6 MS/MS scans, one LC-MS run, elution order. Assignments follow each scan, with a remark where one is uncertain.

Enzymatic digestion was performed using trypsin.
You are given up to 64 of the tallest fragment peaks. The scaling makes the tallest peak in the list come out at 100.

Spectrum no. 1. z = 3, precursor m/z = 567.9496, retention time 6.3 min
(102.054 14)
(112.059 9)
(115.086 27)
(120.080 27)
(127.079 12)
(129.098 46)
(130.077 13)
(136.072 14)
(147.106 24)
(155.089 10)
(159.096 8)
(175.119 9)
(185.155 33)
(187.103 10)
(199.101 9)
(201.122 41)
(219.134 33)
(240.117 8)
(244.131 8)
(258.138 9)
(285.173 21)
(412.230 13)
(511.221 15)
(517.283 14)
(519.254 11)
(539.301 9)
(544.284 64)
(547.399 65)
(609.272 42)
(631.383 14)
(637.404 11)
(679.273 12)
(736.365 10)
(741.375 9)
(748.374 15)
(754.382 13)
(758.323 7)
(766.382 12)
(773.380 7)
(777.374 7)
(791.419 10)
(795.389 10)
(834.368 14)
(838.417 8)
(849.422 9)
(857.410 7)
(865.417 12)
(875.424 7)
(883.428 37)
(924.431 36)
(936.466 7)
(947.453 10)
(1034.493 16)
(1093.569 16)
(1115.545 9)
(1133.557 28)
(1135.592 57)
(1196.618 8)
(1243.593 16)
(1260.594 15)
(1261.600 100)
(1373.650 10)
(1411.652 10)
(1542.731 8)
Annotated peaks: 609.27 b6, 883.43 y7, 115.09 a2, 1093.57 y9, 102.05 imm. E, 754.38 y6, 412.23 y3, 865.42 y7-H2O, 736.37 y6-H2O, 1542.73 y13-NH3
Shortlist:
- AAQSHNPIEDNLHQK | 75%

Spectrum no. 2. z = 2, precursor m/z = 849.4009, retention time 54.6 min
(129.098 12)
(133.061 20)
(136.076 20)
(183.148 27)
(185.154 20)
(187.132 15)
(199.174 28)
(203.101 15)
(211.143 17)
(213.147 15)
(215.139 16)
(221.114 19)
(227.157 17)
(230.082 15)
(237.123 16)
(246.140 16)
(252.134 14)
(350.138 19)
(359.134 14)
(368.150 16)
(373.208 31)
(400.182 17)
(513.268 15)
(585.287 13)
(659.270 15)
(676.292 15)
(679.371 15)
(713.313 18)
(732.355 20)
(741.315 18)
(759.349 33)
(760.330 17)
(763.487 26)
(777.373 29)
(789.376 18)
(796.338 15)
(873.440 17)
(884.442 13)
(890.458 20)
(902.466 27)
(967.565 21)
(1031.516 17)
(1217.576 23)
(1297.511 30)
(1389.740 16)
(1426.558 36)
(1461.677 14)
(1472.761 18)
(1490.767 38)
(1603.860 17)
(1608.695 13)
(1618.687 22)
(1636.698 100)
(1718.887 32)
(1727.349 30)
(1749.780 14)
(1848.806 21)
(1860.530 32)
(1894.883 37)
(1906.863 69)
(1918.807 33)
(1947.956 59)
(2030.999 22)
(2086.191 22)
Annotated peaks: 902.47 b8, 1217.58 b11, 732.36 b6, 221.11 y2, 350.14 y3-H2O, 789.38 b7, 1031.52 b9, 368.15 y3, 796.34 y7, 203.10 y2-H2O, 884.44 b8-H2O, 585.29 b5
Shortlist:
- IINDEFGIEEGLM[Oxidation]TT | 90%

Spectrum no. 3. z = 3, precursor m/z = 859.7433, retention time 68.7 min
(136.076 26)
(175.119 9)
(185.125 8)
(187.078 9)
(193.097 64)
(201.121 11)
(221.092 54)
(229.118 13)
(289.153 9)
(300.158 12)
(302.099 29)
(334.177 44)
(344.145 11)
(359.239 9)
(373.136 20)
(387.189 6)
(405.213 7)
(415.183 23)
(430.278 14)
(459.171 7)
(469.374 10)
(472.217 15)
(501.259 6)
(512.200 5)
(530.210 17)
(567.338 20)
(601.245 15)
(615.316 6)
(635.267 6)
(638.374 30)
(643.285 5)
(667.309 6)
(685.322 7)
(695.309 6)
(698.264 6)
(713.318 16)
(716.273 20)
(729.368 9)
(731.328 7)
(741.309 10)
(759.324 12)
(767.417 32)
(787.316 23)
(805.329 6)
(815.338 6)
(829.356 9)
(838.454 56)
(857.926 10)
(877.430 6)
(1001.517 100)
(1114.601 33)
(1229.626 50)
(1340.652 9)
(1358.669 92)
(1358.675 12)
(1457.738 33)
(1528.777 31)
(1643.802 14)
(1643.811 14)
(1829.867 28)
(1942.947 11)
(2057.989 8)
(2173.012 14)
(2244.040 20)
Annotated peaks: none made
Shortlist: not identified

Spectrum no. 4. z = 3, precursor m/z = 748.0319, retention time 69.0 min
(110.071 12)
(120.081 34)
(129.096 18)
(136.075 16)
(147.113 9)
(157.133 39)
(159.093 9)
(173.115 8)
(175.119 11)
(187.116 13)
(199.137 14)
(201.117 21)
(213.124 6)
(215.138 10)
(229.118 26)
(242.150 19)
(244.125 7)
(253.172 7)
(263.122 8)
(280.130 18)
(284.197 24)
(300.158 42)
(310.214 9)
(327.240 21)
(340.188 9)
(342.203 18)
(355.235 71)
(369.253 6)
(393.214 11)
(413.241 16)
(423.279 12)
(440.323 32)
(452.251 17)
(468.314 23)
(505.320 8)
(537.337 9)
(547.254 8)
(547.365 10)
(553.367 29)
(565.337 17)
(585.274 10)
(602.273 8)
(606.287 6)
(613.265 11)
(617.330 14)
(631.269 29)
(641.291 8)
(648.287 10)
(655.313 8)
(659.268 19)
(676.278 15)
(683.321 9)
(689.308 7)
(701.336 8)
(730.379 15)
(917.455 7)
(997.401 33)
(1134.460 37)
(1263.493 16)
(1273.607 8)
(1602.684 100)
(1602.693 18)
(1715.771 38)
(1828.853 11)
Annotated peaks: 1602.68 y13, 300.16 b3, 157.13 a2, 1715.77 y14, 1134.46 y9, 120.08 imm. F, 997.40 y8, 342.20 int. IDL, 413.24 b4, 1263.49 y10, 110.07 imm. H, 1828.85 y15, 175.12 y1, 340.19 int. LPE, 547.25 y4, 606.29 int. PELEH
Shortlist:
- AIDLLLPELEHGMFDENER via the M+1 peak | 99%

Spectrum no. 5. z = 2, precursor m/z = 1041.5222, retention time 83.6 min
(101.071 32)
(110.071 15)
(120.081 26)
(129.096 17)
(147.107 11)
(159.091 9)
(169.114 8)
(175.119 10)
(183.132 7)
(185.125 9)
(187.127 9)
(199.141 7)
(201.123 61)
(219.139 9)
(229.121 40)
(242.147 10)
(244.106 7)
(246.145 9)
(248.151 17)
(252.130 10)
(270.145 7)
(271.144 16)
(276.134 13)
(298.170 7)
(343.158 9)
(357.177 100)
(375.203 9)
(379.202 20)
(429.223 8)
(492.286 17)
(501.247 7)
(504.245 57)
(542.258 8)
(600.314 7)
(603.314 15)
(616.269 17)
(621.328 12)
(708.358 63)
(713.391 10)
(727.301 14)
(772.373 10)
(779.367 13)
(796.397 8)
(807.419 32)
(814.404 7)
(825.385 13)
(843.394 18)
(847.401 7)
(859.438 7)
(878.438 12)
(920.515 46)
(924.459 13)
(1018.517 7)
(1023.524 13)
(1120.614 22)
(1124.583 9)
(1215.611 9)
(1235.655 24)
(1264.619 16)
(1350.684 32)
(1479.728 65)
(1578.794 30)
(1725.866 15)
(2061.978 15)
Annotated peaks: 357.18 b3, 1479.73 y13, 708.36 y6, 201.12 a2, 504.25 b4, 920.52 y8, 229.12 b2, 1350.68 y12, 101.07 imm. Q, 1578.79 y14, 120.08 imm. F, 1235.66 y11, 379.20 y3, 492.29 y4, 1725.87 y15, 603.31 b5, 276.13 int. QF, 621.33 y5, 375.20 int. QFV
Shortlist:
- DIQFVEDN[Deamidated]SLLVSEIMTK | 99%

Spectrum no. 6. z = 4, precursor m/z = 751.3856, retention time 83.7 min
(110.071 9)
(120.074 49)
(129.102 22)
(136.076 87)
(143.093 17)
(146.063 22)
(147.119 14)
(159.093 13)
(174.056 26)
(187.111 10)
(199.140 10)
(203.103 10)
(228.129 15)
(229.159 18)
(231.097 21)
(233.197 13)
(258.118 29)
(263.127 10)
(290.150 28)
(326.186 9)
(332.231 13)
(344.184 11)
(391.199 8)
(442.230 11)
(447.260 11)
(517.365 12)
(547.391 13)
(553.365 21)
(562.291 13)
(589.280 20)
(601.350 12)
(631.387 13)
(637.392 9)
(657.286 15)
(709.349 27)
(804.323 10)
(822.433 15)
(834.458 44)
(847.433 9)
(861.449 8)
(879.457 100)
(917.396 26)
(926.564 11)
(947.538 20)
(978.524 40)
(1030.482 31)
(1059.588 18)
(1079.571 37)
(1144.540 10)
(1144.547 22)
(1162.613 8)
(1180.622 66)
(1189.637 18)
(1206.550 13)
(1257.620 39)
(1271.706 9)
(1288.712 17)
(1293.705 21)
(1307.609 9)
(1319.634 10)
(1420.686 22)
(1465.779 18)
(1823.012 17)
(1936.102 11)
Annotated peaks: 879.46 y8, 136.08 imm. Y, 1180.62 y11, 978.52 y9, 1079.57 y10, 290.15 b2, 709.35 y6, 129.10 y1-H2O, 1293.71 y12, 822.43 y7, 562.29 y5, 332.23 y3, 1206.55 b10, 159.09 imm. W, 447.26 y4, 1319.63 b11, 110.07 imm. H, 861.45 y8-H2O, 1162.61 y11-H2O, 391.20 int. W[Trp->Kynurenin]LS
Shortlist:
- VW[Trp->Kynurenin]LSFTHDTDILNYLTTVGLFDDGKK | 85%